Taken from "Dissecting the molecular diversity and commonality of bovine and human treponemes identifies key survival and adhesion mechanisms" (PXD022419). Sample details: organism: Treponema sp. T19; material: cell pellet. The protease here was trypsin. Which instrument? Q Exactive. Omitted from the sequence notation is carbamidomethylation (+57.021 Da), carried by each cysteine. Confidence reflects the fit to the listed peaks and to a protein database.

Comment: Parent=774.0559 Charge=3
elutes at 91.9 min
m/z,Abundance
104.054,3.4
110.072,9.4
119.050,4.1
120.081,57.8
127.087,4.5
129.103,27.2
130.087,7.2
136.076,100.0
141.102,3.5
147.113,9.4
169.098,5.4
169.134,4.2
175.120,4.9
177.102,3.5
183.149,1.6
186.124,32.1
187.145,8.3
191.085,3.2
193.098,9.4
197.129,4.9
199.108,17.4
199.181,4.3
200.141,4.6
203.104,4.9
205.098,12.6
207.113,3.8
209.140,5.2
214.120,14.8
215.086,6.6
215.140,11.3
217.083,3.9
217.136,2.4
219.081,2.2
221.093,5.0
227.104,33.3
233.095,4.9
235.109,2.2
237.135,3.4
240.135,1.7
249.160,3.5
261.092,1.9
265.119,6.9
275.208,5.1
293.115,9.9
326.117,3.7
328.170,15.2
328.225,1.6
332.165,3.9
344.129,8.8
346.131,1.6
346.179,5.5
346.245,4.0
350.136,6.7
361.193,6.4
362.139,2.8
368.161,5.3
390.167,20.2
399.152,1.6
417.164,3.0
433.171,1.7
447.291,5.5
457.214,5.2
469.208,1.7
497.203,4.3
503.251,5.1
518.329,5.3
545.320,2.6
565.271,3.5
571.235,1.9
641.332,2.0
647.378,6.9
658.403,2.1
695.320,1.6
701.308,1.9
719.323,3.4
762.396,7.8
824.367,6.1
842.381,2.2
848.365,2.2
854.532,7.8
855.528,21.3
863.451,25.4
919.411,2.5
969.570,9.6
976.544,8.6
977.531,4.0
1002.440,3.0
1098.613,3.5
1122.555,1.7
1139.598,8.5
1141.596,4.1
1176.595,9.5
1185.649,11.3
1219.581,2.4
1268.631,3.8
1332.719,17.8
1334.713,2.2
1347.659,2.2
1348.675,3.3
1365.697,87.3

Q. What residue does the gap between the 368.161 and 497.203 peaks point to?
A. The gap amounts to 129.042; the matching residue is glutamate (E) at residue mass 129.043.

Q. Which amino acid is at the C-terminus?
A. Residue: lysine (K).

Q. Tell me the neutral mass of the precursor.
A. The value is 2319.146 Da, the product of (m/z − 1.00728) and 3.

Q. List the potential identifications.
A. FGYEMTLIPEYLTDEATAKK
Estimated probability: 99%

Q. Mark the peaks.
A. 104.054 M immonium; 120.081 F immonium; 129.103 y1-H2O; 130.087 y1-NH3; 136.076 Y immonium; 147.113 y1; 177.102 a2; 187.145 internal TL-CO; 193.098 internal GY-CO; 197.129 internal TL-H2O; 199.108 internal PE-CO; 200.141 internal AK; 205.098 b2; 215.086 internal MT-H2O; 215.140 internal TL; 217.083 internal TD; 221.093 internal GY; 227.104 internal PE; 233.095 internal MT; 261.092 internal EM; 265.119 internal YE-CO; 275.208 y2; 293.115 internal YE; 328.170 internal MTL-H2O; 328.225 internal TLI; 344.129 internal EMT-H2O; 346.179 internal MTL; 346.245 y3; 350.136 internal GYE; 362.139 internal EMT; 368.161 b3; 390.167 internal PEY; 417.164 internal TDEA; 447.291 y4; 469.208 a4; 497.203 b4; 503.251 internal IPEY; 518.329 y5; 647.378 y6; 719.323 internal PEYLTD; 762.396 y7; 824.367 b7-H2O; 842.381 b7; 863.451 y8; 976.544 y9; 1122.555 y10-NH3; 1139.598 y10; 1268.631 y11; 1347.659 y12-H2O; 1348.675 y12-NH3; 1365.697 y12

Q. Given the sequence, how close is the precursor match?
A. From the calculated m/z, 774.0521, an error of +4.9 ppm follows.